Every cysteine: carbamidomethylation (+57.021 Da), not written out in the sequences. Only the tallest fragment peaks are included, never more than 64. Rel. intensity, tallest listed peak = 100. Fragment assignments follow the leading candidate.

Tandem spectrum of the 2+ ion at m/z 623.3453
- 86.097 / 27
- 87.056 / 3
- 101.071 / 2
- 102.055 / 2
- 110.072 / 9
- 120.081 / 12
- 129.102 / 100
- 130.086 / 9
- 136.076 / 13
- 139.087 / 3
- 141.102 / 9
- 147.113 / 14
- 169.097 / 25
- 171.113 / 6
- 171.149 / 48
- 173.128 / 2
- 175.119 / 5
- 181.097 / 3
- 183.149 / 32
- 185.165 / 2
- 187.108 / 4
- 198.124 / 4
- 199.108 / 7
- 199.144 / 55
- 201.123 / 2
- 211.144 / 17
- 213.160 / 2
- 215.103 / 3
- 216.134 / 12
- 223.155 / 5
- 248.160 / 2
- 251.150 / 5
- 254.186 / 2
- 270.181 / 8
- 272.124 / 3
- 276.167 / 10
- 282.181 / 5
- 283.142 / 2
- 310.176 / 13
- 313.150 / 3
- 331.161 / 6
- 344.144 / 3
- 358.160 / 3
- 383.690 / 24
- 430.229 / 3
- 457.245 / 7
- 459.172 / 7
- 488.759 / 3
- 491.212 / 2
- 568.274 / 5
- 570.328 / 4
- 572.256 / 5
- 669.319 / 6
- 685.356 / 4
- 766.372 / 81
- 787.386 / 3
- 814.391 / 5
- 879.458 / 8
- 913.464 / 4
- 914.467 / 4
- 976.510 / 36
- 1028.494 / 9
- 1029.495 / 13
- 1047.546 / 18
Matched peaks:
  175.119 y1
  276.167 y2
  568.274 y4
  669.319 y5
  766.372 y6
  383.690 y6++
  879.458 y7
  976.510 y8
  488.759 y8++
  1047.546 y9
  199.144 b2
  270.181 b3
  171.149 a2
  141.102 internal AP-CO
  169.097 internal AP
  171.113 internal VA
  181.097 internal PT-H2O
  183.149 internal PL-CO
  199.108 internal PT
  211.144 internal PL
  282.181 internal APL
  491.212 internal PTYE
  86.097 imm(L/I)
  102.055 imm(E)
  136.076 imm(Y)
First choice: VVAPLPTYETR (high)
Modifications: none
Formula: C57H92N14O17
Monoisotopic mass: 1244.6765 Da
Precursor error: -0.4 ppm
Bonds covered: 8 of 10
Protein: Malonyl-CoA decarboxylase, mitochondrial (mlycd, A0A8P4G8T6)
Location: 56-66
Protein's organism: Dicentrarchus labrax
Order taken from the database: Y8-E9

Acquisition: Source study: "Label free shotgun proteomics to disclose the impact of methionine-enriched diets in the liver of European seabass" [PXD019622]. The sample material stems from Dicentrarchus labrax. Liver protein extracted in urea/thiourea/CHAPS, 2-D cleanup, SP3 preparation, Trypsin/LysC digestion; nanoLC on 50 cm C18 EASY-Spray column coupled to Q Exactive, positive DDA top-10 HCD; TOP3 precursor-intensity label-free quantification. Experimental condition: material: liver; time: 85 days of feeding. Proteolytic enzyme: trypsin. The mass spectrometer used for acquisition was Q Exactive.